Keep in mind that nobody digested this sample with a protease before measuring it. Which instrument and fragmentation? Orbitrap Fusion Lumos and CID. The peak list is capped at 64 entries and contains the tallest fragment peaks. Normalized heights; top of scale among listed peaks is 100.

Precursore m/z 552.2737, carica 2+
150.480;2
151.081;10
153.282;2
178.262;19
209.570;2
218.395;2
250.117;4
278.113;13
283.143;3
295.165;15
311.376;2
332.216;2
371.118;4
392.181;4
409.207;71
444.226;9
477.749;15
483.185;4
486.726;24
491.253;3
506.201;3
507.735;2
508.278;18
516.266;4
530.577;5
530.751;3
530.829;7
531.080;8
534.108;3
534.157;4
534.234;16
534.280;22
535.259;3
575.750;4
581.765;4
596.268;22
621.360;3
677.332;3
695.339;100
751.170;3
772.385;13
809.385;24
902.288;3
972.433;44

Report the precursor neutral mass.
The neutral mass is 1102.533 Da, from (m/z − 1.00728) × 2.

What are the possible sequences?
1) FYGDLVNYL | 0.99

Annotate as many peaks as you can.
m/z 250.12: NY-CO internal
m/z 278.11: NY internal
m/z 283.14: a2+
m/z 295.17: y2+
m/z 392.18: y3-NH3+
m/z 409.21: y3+
m/z 483.19: b4+
m/z 491.25: y4-NH3+
m/z 508.28: y4+
m/z 596.27: b5+
m/z 621.36: y5+
m/z 677.33: b6-H2O+
m/z 695.34: b6+
m/z 809.39: b7+
m/z 972.43: b8+

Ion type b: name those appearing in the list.
b4, b5, b6, b7 and b8.